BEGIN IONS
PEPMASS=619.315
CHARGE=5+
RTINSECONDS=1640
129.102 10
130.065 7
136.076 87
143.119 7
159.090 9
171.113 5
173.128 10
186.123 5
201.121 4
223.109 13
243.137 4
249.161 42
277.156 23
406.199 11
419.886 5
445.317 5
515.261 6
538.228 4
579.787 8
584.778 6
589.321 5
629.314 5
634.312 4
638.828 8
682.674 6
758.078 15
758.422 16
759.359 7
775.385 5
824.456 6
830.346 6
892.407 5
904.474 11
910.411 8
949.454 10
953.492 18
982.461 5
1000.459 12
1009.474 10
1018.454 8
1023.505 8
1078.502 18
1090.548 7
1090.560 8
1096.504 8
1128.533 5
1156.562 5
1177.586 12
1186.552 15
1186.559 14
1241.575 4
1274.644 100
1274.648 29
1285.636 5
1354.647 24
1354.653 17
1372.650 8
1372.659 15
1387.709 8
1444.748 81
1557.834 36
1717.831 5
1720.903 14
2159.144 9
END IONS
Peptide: YLESSPHVSWVSYLGLPSHESYELGKK (secure, 99%)
Mods: none | Chemical formula: C143H210N34O43 | Monoisotopic mass: 3091.5291 Da | Share of listed intensity explained: 67% | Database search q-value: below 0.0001 | Residues whose order the peaks leave open: Y1-L2, S4-V8, S21-E23, L24-K27
Fragment ions: y4 445.32, y7 824.46, y8 953.49, y9 1090.55, y10 1177.59, y11 1274.64, y12 1387.71, y13 1444.75, y14 1557.83, y15 1720.90, y16^2 904.47, y19^2 1090.56, b2 277.16, b3 406.20, b9 1000.46, b10 1186.55, b11 1285.64, b12 1372.65, y1-H2O 129.10, y11-NH3^2 629.31, b9-H2O 982.46, b10-H2O^2 584.78, b11-H2O^2 634.31, b12-H2O 1354.65, b13-H2O^2 759.36, a2 249.16, internal-LG-CO 143.12, internal-LG 171.11, internal-GK 186.12, internal-LE 243.14, internal-PSHES 538.23, immonium Y 136.08, immonium W 159.09

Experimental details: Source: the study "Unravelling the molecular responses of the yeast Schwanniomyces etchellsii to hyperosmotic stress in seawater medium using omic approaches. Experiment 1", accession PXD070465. Recorded for this sample: organism: Schwanniomyces etchellsii; strain: CECT 11406; material: yeast cells. Protease for the digest: trypsin. Acquisition was done on TripleTOF 6600+.